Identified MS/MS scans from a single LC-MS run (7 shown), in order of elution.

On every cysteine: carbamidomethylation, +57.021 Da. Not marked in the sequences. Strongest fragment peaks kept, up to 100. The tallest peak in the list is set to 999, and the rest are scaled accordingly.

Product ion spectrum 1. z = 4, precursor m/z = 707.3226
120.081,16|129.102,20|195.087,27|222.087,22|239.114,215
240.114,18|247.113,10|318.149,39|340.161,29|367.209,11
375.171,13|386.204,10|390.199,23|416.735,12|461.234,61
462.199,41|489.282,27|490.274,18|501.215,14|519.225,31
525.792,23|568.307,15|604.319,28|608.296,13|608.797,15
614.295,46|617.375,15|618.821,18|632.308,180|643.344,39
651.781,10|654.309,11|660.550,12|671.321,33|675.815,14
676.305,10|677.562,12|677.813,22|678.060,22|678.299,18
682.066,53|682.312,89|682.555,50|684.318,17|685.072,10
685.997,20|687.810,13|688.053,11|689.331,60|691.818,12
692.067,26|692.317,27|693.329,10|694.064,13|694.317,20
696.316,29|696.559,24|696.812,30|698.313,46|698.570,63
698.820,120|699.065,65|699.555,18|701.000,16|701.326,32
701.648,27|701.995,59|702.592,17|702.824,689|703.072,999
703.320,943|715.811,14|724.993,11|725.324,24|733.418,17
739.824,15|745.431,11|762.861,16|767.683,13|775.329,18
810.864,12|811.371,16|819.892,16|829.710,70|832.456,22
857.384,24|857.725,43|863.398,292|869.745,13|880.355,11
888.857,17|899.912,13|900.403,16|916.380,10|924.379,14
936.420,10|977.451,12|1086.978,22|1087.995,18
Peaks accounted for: parent-NH3++++ 703.07; parent-NH3++++ M+1 703.32; parent-H2O++++ 702.82; y22+++ 863.40; b2 239.11; y23++++ M+1 682.31; y21+++ 829.71; y23++++ 682.07; b3 340.16; y4 489.28; y18+++ M+1 725.32; y9++ 525.79; y7 832.46; y18++ 1086.98; y8++ 490.27; y11++ 618.82; b15++ 888.86; y14++ 819.89; y14-NH3++ 811.37; imm. F 120.08; y13++ 762.86; y5 617.38; b16++ 924.38; b12++ 715.81; y19+++ 767.68; y15++ 899.91; y7++ 416.74; y6 745.43; y18+++ 724.99; b15-NH3++ 880.36; b6 654.31; b11++ 651.78
Leading candidate: THTGEKPYNCNQCGEAFSQKSNLR 99%
Matched intensity: 67% | Backbone bonds with an ion: 16 of 23 | Stretches of unproven order: G4-E5, P7-N9, G14-E15, S21-R24

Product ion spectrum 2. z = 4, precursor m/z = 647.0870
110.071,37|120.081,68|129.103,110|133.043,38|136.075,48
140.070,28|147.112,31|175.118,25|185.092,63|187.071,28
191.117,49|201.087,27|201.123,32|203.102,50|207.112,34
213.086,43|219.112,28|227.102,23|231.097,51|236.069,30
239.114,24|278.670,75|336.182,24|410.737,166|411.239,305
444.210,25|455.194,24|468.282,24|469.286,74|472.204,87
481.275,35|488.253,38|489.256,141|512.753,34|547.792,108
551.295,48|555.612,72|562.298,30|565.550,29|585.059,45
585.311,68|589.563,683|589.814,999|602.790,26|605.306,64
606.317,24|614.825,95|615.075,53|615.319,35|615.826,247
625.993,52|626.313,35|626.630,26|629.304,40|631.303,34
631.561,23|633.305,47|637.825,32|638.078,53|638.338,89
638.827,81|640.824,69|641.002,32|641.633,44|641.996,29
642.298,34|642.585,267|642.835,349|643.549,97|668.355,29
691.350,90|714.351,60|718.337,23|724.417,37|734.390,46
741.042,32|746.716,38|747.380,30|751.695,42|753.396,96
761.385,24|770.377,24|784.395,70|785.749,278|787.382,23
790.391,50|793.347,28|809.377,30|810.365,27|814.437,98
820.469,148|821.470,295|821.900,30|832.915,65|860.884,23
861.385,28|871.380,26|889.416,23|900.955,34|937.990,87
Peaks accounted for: y22++++ M+1 589.81; y22++++ 589.56; parent-NH3++++ 642.84; y22+++ 785.75; parent-H2O++++ 642.59; y21+++ 753.40; y23++++ 614.83; y13++ 691.35; y17++ 937.99; y5++ 278.67; y15+++ 555.61; y14++ 784.40; y12++ 640.82; y15++ 832.92; y11++ 605.31; y23++++ M+1 615.08; b2 231.10; a2 203.10; y20+++ 734.39; b2-H2O 213.09; imm. H 110.07; internal PGPTK 481.28; y9++ 512.75; y18+++ 668.36; y1 175.12; y6++ 336.18
Leading candidate: ETPGPTKPLPWTAGKHSEDGARPR 99%
Matched intensity: 48% | Backbone bonds with an ion: 15 of 23 | Stretches of unproven order: P5-T6, P8-L9, G14-K15, H16-E18, G20-P23

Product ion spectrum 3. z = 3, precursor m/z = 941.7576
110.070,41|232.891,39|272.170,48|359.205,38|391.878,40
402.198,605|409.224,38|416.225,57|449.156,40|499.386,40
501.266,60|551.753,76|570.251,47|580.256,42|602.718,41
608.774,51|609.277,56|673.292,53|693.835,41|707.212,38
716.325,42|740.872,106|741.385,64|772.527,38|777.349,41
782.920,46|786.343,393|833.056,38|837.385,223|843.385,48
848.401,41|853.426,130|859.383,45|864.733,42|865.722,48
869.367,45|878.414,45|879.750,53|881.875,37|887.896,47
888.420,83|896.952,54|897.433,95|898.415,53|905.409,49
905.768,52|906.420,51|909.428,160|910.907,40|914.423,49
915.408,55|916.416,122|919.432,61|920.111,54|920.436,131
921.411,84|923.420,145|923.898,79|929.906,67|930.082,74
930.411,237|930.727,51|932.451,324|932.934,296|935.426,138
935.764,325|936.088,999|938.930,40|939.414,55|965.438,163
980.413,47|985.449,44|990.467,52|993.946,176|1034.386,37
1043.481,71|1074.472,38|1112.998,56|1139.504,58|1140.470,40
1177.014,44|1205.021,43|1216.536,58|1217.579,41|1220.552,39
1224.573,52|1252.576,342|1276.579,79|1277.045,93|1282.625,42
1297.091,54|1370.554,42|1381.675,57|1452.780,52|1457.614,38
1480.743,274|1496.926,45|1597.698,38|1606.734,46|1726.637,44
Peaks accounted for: parent-NH3+++ 936.09; y14++ 786.34; b10 1252.58; parent-H2O+++ 935.76; y8 837.39; b16++ 993.95; y9 965.44; b15-NH3++ 921.41; y10++ 551.75; b15++ 929.91; y11 1216.54; b9 1139.50; y4 416.23; y11++ M+1 609.28; y16-H2O++ 915.41; y22++ 1297.09; y12++ 673.29; y11++ 608.77; y2 272.17; b9++ 570.25; imm. H 110.07; y14-H2O++ 777.35; y3 359.21; y13-NH3 1457.61
Leading candidate: MVNENTRMYIPEENHQGSNYGSPR 90%
Matched intensity: 38% | Backbone bonds with an ion: 11 of 23 | Stretches of unproven order: M1-V2, N3-Y9, P11-E12, G17-Y20, P23-R24

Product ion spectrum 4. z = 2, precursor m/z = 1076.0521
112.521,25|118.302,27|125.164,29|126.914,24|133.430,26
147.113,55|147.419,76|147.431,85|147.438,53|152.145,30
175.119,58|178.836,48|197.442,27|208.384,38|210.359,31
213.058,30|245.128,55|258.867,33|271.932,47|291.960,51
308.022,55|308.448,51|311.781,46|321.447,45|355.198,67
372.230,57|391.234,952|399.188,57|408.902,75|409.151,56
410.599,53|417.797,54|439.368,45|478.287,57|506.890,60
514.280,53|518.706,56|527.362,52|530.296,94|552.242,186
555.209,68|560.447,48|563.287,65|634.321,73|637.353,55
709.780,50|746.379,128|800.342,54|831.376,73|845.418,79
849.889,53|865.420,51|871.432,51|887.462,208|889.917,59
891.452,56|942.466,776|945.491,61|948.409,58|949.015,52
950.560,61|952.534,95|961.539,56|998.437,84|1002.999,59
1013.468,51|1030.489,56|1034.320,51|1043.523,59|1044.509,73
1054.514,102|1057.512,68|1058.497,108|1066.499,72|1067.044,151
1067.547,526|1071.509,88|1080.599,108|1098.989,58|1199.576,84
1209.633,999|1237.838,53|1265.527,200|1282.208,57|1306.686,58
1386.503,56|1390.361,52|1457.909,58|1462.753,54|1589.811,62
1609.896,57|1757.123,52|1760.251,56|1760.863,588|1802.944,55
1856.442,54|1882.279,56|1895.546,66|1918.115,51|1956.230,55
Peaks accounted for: b15 1209.63; y3 391.23; y9 942.47; b21 1760.86; parent-NH3++ 1067.55; internal PPNAGD 552.24; parent-H2O++ 1067.04; b14 1080.60; b12 952.53; y10 1071.51; y12 1199.58; y8 845.42; y6 634.32; y5 563.29; b23++ 1003.00; b16 1306.69; y1 147.11; internal PF 245.13
Leading candidate: RALAGAGGVGAAGAEPPNAGDPFK 90%
Matched intensity: 51% | Backbone bonds with an ion: 8 of 23 | Stretches of unproven order: R1-A12, G13-A14, P17-N18, G20-D21, P22-F23

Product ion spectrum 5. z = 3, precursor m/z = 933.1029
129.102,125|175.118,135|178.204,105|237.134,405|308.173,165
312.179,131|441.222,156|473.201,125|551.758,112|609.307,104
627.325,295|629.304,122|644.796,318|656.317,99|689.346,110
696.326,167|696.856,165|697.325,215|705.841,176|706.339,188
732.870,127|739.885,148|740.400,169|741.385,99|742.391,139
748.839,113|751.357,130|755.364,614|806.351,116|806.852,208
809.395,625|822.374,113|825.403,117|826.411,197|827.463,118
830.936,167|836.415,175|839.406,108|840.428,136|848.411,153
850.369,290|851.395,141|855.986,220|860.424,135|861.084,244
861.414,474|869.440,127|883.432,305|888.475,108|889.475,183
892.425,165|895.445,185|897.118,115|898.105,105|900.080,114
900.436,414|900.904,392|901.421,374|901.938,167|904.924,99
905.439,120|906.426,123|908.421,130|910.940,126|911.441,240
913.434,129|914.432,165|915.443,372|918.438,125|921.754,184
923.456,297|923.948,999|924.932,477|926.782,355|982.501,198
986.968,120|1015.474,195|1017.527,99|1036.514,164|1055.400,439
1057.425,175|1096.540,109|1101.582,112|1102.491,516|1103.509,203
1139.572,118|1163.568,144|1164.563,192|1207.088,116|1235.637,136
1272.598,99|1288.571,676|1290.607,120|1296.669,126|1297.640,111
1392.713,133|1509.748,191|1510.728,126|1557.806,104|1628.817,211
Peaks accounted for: y10 1288.57; b7-NH3 809.40; b14++ 755.36; y9 1102.49; y22+++ M+1 861.41; y7 900.44; y10++ 644.80; b8 883.43; y5 627.33; y22+++ 861.08; b13-NH3++ 697.33; y13-H2O++ 806.85; b9 982.50; b7 826.41; y8 1015.47; y20++ 1164.56; b14 1509.75; b13++ M+1 706.34; b13++ 705.84; y6 740.40; y3 441.22; b15++ 848.41; y14++ 851.40; y1 175.12; y2 312.18; y12++ 751.36; y15++ 908.42; y9++ 551.76; b10 1096.54; b15-H2O++ 839.41; y5-H2O 609.31
Leading candidate: SEPRQEVGVNAENVWSDCISVEHR 99%
Matched intensity: 38% | Backbone bonds with an ion: 17 of 23 | Stretches of unproven order: S1-E2, P3-R4, Q5-V7, A11-E12, S20-V21

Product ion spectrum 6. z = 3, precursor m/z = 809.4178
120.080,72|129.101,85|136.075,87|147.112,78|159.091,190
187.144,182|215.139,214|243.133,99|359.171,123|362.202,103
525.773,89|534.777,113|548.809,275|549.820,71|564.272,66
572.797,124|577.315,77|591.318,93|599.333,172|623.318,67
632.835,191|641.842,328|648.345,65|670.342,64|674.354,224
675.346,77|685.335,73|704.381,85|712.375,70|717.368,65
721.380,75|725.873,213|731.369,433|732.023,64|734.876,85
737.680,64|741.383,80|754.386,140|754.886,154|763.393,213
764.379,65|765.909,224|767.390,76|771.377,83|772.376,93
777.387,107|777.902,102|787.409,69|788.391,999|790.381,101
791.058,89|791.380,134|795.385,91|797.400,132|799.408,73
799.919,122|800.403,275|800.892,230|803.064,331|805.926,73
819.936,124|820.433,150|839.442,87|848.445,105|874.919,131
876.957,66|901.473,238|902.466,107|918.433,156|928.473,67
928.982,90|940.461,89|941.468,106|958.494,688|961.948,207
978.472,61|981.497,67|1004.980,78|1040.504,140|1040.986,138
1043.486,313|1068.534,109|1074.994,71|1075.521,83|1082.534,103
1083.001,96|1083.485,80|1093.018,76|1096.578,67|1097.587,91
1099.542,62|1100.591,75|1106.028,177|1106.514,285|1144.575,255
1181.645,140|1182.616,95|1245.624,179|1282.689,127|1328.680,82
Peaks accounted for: y8 788.39; y10 958.49; y7 731.37; b13++ 641.84; y11 1144.58; y9 901.47; y6 674.35; internal LT 215.14; b14-H2O++ 725.87; b15++ 763.39; b13-H2O++ 632.84; imm. W 159.09; internal LT-CO 187.14; y12 1245.62; b15-NH3++ 754.89; b16++ M+1 820.43; b15-H2O++ 754.39; b12 1181.65; b13 1282.69; y11++ 572.80; b16++ 819.94; b11++ 534.78; b11 1068.53; y10-NH3 941.47; b17++ 848.45; y3 362.20; b12++ 591.32; b11-H2O++ 525.77; b17-H2O++ 839.44; b14++ 734.88; y1-H2O 129.10; y8-NH3 771.38; y1 147.11; y15++ 787.41; b10 981.50; y12++ 623.32; b18++ 876.96; y11-NH3++ 564.27
Leading candidate: GPGLRVSGEQSLTWGLGGPSQSQK 99%
Matched intensity: 50% | Backbone bonds with an ion: 12 of 23 | Stretches of unproven order: G1-E9, P19-Q21, S22-Q23

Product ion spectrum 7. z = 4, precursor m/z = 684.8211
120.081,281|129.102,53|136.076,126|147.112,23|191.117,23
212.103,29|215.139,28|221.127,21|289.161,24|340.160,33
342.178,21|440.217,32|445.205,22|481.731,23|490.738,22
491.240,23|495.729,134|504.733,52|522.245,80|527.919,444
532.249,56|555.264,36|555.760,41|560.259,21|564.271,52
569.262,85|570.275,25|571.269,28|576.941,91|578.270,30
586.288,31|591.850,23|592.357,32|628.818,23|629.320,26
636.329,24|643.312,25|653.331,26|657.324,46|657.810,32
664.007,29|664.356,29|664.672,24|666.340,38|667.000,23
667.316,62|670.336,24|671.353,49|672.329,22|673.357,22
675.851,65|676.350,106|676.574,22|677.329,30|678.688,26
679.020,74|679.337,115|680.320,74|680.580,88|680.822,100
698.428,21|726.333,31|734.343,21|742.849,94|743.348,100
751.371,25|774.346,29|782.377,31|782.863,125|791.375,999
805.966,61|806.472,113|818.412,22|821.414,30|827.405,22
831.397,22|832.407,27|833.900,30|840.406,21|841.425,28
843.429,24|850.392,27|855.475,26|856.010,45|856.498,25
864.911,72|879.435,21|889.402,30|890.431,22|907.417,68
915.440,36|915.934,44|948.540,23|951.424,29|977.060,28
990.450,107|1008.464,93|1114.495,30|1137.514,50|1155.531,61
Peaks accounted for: y14++ 791.38; y14+++ 527.92; imm. F 120.08; b9-H2O++ 495.73; imm. Y 136.08; y14-NH3++ 782.86; b9-H2O 990.45; y13++ M+1 743.35; y13++ 742.85; b9 1008.46; y15+++ 576.94; b10-H2O++ 569.26; parent-H2O++++ 680.32; y15++ 864.91; b8 907.42; b10 1155.53; y4 532.25; b9++ 504.73; b10-H2O 1137.51; y11++ 657.32; y16++ M+1 915.93; y16++ 915.44; y5++ 340.16; b7-H2O 726.33; b5 586.29; y14-H2O++ 782.38; b8-H2O 889.40; b10++ 578.27; y9 1114.50; internal PN 212.10; y8 951.42; y7 850.39; b6 643.31; y2 289.16; b8-H2O++ 445.21; y13-NH3++ 734.34
Leading candidate: MFHGLGTYTFPNGAKYTGNFNENR 99%
Matched intensity: 61% | Backbone bonds with an ion: 13 of 23 | Stretches of unproven order: M1-L5, T7-Y8, N12-G13, A14-K15, G18-N19, N21-E22, N23-R24

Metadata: Sample conditions: run type: standard. Note that fragmentation was by HCD. These are synthetic peptides, not a digest.